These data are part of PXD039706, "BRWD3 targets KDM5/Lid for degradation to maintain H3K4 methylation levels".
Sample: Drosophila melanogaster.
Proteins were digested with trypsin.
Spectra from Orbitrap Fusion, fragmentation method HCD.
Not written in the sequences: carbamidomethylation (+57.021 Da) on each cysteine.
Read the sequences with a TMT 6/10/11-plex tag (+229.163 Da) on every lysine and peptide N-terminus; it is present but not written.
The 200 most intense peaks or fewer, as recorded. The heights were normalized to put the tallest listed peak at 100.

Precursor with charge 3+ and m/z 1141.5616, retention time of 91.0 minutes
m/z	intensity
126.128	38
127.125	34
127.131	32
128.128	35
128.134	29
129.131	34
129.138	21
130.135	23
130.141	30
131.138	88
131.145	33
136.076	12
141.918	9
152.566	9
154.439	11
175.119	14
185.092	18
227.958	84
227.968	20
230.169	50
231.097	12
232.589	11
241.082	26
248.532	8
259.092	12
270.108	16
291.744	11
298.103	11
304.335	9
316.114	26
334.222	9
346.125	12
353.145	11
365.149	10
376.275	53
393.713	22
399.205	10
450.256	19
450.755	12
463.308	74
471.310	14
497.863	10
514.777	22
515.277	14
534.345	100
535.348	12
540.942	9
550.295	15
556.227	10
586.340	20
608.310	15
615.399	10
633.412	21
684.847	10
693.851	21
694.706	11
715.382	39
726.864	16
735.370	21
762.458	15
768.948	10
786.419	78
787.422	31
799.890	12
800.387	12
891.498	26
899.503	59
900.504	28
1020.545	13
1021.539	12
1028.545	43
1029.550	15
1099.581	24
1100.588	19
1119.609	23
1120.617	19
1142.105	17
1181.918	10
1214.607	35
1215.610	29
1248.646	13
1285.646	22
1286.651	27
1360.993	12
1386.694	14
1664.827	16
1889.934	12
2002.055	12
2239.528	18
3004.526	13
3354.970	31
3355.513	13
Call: QLDEAIEADATTEAAAESEEVEEEVASK
ID confidence: near certain, 99%
PTMs: only the fixed ones | Matched intensity: 67% | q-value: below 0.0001 | Neutral mass: 3421.663 Da | Order not fixed by the main ion series: Q1-L2, T12-E19
Fragment assignments: 376.275 y1, 463.308 y2, 534.345 y3, 633.412 y4, 762.458 y5, 891.498 y6, 1020.545 y7, 1119.609 y8, 1248.646 y9, 471.310 b2, 586.340 b3, 715.382 b4, 786.419 b5, 899.503 b6, 1028.545 b7, 1099.581 b8, 1214.607 b9, 1285.646 b10, 1386.694 b11, 615.399 y4-H2O, 231.097 TE internal, 241.082 EE-H2O internal, 259.092 EE internal, 298.103 DEA-H2O internal, 316.114 DEA internal, 346.125 ESE internal, 230.169 intact tag, 126.128 tag reporter, 127.125 tag reporter, 127.131 tag reporter, 128.128 tag reporter, 128.134 tag reporter, 129.131 tag reporter, 129.138 tag reporter, 130.135 tag reporter, 130.141 tag reporter, 131.138 tag reporter, 131.145 tag reporter, 535.348 y3 isotope, 787.422 b5 isotope, 900.504 b6 isotope, 1029.550 b7 isotope, 1100.588 b8 isotope, 1120.617 y8 isotope, 1215.610 b9 isotope, 1286.651 b10 isotope